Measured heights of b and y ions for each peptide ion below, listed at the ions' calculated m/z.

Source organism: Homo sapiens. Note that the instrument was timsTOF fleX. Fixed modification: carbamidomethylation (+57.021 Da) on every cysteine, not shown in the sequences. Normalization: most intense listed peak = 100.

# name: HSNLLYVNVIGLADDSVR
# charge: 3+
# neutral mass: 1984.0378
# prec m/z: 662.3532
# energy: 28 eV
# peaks
452.225=91 = b4
520.780=82 = b9^2
565.309=40 = b5
591.273=82 = y5
605.833=84 = b11^2
662.310=75 = y6
662.375=56 = b12^2
710.875=69 = y13^2
728.373=85 = b6
827.441=42 = b7
832.416=87 = y8
941.484=77 = b8
945.500=59 = y9
1040.552=86 = b9
1044.568=92 = y10
1158.611=100 = y11
1210.658=9 = b11
//

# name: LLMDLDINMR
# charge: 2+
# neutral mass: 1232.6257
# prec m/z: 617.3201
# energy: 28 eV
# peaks
227.175=24 = b2
306.159=26 = y2
358.216=24 = b3
420.202=27 = y3
473.243=75 = b4
533.286=61 = y4
586.327=19 = b5
648.313=88 = y5
701.354=41 = b6
761.397=89 = y6
814.438=29 = b7
876.424=100 = y7
1007.465=78 = y8
1120.549=12 = y9
//

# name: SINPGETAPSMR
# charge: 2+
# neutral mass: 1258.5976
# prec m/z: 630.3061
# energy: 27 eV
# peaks
315.166=69 = b3
490.244=62 = y4
561.281=85 = y5
598.283=85 = b6
662.329=100 = y6
770.368=65 = b8
848.393=31 = y8
945.446=77 = y9
1059.489=65 = y10
//

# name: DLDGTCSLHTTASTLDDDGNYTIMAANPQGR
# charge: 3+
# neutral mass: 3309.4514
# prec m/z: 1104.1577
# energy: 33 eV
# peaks
457.252=17 = y4
571.295=60 = y5
611.306=8 = y11^2
642.332=66 = y6
713.369=62 = y7
844.409=76 = y8
957.493=36 = y9
959.902=64 = b18^2
1058.541=45 = y10
1106.003=24 = y21^2
1126.966=54 = b21^2
1177.490=69 = b22^2
1234.032=100 = b23^2
1299.552=49 = b24^2
1325.114=57 = y25^2
1370.589=41 = b26^2
1427.611=75 = b27^2
//

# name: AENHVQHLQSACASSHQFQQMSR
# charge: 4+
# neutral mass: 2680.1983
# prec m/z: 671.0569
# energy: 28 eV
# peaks
465.233=70 = b8^2
531.251=59 = y8^2
551.257=9 = b5
649.309=47 = y5
679.316=58 = b6
723.831=59 = b13^2
812.851=100 = y14^2
879.392=49 = b16^2
929.459=35 = b8
1235.559=24 = y10
//

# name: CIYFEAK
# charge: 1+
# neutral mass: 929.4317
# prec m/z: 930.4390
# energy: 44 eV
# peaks
347.193=69 = y3
437.185=56 = b3
494.261=11 = y4
584.254=61 = b4
713.296=72 = b5
784.333=100 = b6
//